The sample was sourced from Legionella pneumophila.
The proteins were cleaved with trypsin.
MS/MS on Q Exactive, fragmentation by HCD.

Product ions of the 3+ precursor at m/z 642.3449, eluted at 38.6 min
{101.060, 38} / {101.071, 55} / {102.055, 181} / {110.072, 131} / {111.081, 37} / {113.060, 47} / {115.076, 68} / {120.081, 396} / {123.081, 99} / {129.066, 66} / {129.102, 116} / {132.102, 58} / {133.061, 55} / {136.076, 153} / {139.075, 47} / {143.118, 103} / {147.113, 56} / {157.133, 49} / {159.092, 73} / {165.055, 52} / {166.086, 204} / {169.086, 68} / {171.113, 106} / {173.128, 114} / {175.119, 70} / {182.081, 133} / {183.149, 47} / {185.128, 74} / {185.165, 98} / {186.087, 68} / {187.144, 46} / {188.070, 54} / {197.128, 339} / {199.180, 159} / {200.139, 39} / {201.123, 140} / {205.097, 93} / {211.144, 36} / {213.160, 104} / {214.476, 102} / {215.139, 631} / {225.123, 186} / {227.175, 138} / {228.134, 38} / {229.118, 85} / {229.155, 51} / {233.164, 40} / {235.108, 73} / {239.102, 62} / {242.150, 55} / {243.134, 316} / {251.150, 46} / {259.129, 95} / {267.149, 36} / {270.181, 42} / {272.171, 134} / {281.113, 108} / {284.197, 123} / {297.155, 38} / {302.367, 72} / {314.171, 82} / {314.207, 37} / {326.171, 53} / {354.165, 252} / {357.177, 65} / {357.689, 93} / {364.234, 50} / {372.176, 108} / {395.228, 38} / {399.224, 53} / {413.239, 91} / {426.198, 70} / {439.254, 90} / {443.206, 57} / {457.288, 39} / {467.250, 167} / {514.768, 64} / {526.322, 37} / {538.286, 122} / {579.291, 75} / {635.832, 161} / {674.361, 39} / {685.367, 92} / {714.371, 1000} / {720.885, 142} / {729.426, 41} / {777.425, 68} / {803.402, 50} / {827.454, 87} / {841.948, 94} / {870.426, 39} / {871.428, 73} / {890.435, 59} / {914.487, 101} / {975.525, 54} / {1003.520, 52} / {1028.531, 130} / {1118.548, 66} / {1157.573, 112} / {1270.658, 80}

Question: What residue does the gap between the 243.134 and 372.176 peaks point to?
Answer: gap=129.042; residue=glutamate (E); residue mass=129.043

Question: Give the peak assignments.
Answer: y1 at 175.119; y2 at 272.171; y4 at 457.288; y6 at 714.371; y6++ at 357.689; y7 at 827.454; y8 at 914.487; y9 at 1028.531; y9++ at 514.768; y10 at 1157.573; y10++ at 579.291; y11 at 1270.658; y11++ at 635.832; y12++ at 685.367; y13++ at 720.885; y14++ at 777.425; y15++ at 841.948; b2 at 243.134; b3 at 372.176; b2-H2O at 225.123; b3-H2O at 354.165; b4-H2O at 467.250; b5-H2O at 538.286; a1 at 102.055; a2 at 215.139; AV-CO internal at 143.118; LA-CO internal at 157.133; AV internal at 171.113; SI-CO internal at 173.128; IP-CO internal at 183.149; LA internal at 185.128; VL-CO internal at 185.165; SI internal at 201.123; IP internal at 211.144; VL internal at 213.160; LAV internal at 284.197; ELA internal at 314.171; LEN internal at 357.177; ELAV internal at 413.239; PC[Carbamidomethyl]GK internal at 443.206

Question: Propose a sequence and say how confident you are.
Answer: EIELAVLENSIPC[Carbamidomethyl]GKPR (confidence 99%)

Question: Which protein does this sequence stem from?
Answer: D-alanine--D-alanine ligase (ddl, Q5ZSA7), residues 220 to 236.